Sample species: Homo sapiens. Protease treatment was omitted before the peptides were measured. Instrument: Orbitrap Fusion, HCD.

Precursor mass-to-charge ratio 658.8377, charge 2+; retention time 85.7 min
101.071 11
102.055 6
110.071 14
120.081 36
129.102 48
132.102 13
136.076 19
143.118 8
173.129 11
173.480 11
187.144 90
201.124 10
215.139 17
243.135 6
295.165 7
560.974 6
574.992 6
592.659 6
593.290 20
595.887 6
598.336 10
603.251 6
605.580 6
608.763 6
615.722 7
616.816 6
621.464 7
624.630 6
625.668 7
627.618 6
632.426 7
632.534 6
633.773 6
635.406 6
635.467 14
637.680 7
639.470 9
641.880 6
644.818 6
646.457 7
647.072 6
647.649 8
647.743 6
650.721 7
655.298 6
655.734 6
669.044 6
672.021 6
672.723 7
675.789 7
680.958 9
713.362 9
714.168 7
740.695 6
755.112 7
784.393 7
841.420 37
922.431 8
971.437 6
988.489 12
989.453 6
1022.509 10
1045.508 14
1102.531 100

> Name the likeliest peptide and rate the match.
TLGGFGADRFYL
Assignment confidence: 0.99

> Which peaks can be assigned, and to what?
1102.531 y10; 187.144 a2; 841.420 y7; 120.081 Imm-F; 593.290 b11 2+; 136.076 Imm-Y; 215.139 b2; 1045.508 y9; 132.102 y1; 988.489 y8; 598.336 y4; 1022.509 b10; 713.362 y5; 295.165 y2; 784.393 y6